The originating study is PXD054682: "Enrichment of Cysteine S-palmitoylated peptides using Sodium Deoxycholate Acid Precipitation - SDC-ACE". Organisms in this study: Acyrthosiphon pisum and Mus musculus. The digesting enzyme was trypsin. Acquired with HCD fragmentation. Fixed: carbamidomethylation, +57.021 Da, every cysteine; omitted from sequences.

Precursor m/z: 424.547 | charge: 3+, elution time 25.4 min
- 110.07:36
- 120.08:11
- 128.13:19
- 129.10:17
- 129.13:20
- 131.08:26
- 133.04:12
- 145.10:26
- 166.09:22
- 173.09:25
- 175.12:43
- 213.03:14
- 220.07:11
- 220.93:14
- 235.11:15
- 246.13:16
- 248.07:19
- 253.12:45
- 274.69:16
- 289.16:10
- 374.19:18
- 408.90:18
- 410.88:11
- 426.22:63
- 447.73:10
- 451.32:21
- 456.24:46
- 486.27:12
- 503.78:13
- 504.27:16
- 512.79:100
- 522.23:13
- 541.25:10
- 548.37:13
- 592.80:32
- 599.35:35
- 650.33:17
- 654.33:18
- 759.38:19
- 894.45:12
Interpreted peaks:
175.12	y1
289.16	y2
426.22	y3
541.25	y4
654.33	y5
456.24	y7++
512.79	y8++
592.80	y9++
248.07	b2
894.45	y7-NH3
447.73	y7-NH3++
503.78	y8-H2O++
504.27	y8-NH3++
220.07	a2
486.27	internal TRLD
110.07	immonium H
133.04	immonium C(cam)
Matches: {"SCLTRLDHNR": "confident"}
Modifications: only the fixed ones; Explained intensity: 51%; Bonds covered: 8 of 9; From protein: Malate dehydrogenase, cytoplasmic (Mdh1, P14152); Precursor neutral mass: 1270.619 Da; Cleavage: one end was not made by the enzyme; Order taken from the database: T4-R5